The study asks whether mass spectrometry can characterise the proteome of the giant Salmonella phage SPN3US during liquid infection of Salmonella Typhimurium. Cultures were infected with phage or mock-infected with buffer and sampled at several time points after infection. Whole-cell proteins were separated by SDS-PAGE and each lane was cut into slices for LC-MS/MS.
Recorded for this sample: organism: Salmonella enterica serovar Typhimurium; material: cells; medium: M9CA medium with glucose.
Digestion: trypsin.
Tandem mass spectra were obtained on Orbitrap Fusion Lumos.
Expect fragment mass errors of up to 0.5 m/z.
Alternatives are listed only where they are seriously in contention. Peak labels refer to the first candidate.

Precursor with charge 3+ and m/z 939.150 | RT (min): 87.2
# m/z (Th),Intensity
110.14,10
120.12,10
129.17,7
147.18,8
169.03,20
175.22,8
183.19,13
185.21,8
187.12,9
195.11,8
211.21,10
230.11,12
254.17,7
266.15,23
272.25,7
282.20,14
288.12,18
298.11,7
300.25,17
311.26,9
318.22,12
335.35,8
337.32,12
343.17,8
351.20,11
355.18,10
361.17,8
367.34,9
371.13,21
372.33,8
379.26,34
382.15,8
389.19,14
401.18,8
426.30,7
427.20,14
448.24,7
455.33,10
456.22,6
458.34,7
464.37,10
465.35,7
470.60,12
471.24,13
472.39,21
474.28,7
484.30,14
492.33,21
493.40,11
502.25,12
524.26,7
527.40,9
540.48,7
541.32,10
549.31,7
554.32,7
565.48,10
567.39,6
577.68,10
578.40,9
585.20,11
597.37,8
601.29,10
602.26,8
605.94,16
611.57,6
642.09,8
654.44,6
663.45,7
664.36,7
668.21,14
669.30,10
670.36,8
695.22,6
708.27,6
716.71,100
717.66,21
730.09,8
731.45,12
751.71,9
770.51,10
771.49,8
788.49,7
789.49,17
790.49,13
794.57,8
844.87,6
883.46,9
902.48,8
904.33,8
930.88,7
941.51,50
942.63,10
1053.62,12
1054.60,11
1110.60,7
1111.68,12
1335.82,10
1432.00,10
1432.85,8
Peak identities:
- y1 +K, 147.18
- y3 +GM, 335.35
- y4 +H, 472.39
- y5 +E, 601.29
- y9, 1053.62
- y9^2+, 527.40
- y12^2+ +PAL, 668.21
- y13 +P, 1432.00
- y13^2+, 716.71
- y17^3+, 611.57
- b2 +EG, 187.12
- b4 +MA, 389.19
- b5 +L, 502.25
- b7 +TQ, 731.45
- b8 +G, 788.49
- y1-H2O, 129.17
- y4-NH3, 455.33
- b2-H2O, 169.03
- b3-H2O, 300.25
- b4-H2O, 371.13
- b5-H2O, 484.30
- a4, 361.17
- a5, 474.28
- b3 or y3-NH3, 318.22
- immonium H, 110.14
- y13 iso1, 1432.85
What it could be:
* EGMALTQGPVTGELPPALLPIEEHGMK | 99%
PTMs: none; Molecular formula: C124H203N31O39S2; Calculated monoisotopic mass: 2814.4296 Da; Intensity explained: 33%; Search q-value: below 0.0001; Neutral mass: 2814.428 Da